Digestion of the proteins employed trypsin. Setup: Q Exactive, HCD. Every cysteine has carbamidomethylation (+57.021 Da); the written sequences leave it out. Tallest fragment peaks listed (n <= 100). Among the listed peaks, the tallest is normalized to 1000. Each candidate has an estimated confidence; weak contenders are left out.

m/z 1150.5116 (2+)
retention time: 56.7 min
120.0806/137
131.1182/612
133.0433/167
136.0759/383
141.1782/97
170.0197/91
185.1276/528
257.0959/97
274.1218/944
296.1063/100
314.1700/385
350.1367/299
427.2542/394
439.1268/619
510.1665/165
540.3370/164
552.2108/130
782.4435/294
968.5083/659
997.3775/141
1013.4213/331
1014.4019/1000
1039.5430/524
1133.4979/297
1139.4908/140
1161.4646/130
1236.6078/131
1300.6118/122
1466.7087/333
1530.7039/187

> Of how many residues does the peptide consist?
The peptide has 19 residues.

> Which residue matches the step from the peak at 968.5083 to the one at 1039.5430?
It works out to 71.0347, which fits alanine (A) (residue mass 71.0371).

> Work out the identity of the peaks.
[(185.1276, "y1"), (314.1700, "y2"), (427.2542, "y3"), (540.3370, "y4"), (782.4435, "y6"), (968.5083, "y8"), (1039.5430, "y9"), (1300.6118, "y11"), (1530.7039, "y13"), (274.1218, "b2"), (552.2108, "b4"), (1466.7087, "y13-CH4SO"), (350.1367, "internal-YDA"), (439.1268, "internal-CYD"), (510.1665, "internal-CYDA"), (120.0806, "imm F"), (133.0433, "imm C(cam)"), (136.0759, "imm Y")]

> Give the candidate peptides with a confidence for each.
LCYDAFTENM[Oxidation]AGENQLLER[Label:13C(6)15N(4)] (99%)

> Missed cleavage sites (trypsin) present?
No missed sites.

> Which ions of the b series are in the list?
b2 and b4.